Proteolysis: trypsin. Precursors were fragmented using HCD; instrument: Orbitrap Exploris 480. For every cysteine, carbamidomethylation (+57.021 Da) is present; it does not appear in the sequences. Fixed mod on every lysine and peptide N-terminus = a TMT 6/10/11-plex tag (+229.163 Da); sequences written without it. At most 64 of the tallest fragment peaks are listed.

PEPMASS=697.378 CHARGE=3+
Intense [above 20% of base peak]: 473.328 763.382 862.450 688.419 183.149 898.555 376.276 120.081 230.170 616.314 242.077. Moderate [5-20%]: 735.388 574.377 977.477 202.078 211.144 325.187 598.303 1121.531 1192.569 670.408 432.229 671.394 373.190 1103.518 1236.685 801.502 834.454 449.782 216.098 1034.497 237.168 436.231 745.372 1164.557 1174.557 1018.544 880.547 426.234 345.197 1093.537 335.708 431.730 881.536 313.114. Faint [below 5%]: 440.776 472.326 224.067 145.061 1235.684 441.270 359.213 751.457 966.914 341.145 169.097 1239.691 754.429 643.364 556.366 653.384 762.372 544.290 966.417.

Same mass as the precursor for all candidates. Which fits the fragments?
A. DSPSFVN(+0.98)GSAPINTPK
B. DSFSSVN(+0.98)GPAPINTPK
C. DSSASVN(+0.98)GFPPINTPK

DSPSFVN(+0.98)GSAPINTPK, option A. A count of matched b and y ions gives 17 for A, 12 for B and 11 for C.

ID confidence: almost certain, 99%
Assigned peaks: 120.08 is F immonium | 145.06 is int. GS | 169.10 is int. AP | 183.15 is int. PI-CO | 211.14 is int. PI | 216.10 is int. NT | 230.17 is cleaved tag | 237.17 is y2^2 | 325.19 is int. PIN | 335.71 is y4-H2O^2 | 345.20 is b1 | 376.28 is y1 | 426.23 is int. PINT | 432.23 is b2 | 440.78 is y6-H2O^2 | 441.27 is y6-NH3^2 | 449.78 is y6^2 | 473.33 is y2 | 556.37 is y3-H2O | 574.38 is y3 | 598.30 is b4-H2O | 616.31 is b4 | 670.41 is y4-H2O | 671.39 is y4-NH3 | 688.42 is y4 | 735.39 is a5 | 745.37 is b5-H2O | 763.38 is b5 | 801.50 is y5 | 834.45 is a6 | 862.45 is b6 | 880.55 is y6-H2O | 881.54 is y6-NH3 | 898.56 is y6 | 977.48 is b7 | 1034.50 is b8 | 1093.54 is a9 | 1103.52 is b9-H2O | 1121.53 is b9 | 1174.56 is b10-H2O | 1192.57 is b10